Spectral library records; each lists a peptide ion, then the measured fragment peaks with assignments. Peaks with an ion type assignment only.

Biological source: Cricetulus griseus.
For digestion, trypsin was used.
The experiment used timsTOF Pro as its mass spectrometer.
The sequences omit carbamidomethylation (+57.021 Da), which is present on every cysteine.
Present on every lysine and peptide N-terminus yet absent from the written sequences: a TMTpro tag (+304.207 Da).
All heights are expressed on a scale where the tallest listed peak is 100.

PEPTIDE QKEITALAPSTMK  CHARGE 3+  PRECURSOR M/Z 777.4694
399.263 5 ITAL internal
433.280 3 b1+
451.319 8 y1+
554.354 13 b4++
582.364 7 y2+
770.442 10 y4+
849.482 4 y5-H2O+
867.491 53 y5+
938.522 20 y6+
949.554 4 y12++
1122.659 6 y8+
1208.766 22 b5+
1261.762 12 b6-H2O+
1279.807 42 b6+
1392.853 81 b7+
1463.901 52 b8+
1732.031 4 b11-NH3+
2330.397 100 parent+
Confidence in the match: 0.99